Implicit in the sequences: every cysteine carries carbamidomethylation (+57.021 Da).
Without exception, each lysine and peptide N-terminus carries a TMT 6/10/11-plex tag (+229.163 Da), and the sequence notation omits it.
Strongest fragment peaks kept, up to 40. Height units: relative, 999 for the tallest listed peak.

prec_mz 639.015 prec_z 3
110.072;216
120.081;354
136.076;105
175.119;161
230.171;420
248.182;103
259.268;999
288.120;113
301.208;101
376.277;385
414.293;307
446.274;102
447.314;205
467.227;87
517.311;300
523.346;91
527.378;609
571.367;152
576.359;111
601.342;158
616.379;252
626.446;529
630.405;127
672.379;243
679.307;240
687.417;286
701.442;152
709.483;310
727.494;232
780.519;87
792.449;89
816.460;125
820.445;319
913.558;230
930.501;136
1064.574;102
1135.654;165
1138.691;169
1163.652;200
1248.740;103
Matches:
1. SLLSAIPLPDPDYER, 0.90
PTMs: only the fixed ones | Calculated mass: 1914.0301 Da | Bonds covered: 5 of 14 | Protein: Oligopeptide transport ATP-binding protein OppF (oppF, P24137) | Residues: 249-263 | Taxon: Bacillus subtilis
Marked peaks: 230.171: tag ion; 679.307: y5; 175.119: y1; 701.442: b5; 630.405: b4; 136.076: imm(Y); 467.227: y3

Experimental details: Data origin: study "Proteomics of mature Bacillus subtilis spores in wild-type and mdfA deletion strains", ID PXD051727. The biological source of the sample is Bacillus subtilis PY79. Sample details: strain: PY79; material: mature spores; extract: high pH reversed-phase peptide fraction; fraction: 4. Protease for the digest: trypsin. Tandem mass spectra were obtained on Orbitrap Fusion.